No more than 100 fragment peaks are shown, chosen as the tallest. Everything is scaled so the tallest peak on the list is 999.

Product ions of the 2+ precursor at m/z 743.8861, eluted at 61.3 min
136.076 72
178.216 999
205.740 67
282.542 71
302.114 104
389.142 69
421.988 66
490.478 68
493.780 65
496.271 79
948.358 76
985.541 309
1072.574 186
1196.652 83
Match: WDLSPEQIK(+114.04)TR, fairly high, 90%
Modified residues: a diglycine remnant of ubiquitin on K9
Formula: C65H103N19O21
Monoisotopic mass: 1485.7576 Da
Bonds covered: 3 of 10
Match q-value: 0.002
Protein match: Neurolysin, mitochondrial (NLN, Q9BYT8)
Residues: 50-60
Order taken from the database: W1-D2, P5-R11
Assignments:
| m/z | ion |
|---|---|
| 302.114 | b2 |
| 985.541 | y7 |
| 1072.574 | y8 |

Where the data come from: Sampled organism(s): Homo sapiens. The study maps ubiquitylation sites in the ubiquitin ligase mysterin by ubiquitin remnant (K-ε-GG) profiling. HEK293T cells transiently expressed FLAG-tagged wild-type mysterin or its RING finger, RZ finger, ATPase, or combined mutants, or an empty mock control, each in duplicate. Recorded for this sample: strain: HEK293T; material: cells; genotype: mysterin RING finger mutant (H4014N) overexpression; extract: K-ε-GG ubiquitin remnant peptide enrichment. Peptides were produced with trypsin as the protease. The instrument was Orbitrap Fusion Lumos, and the fragmentation method was HCD.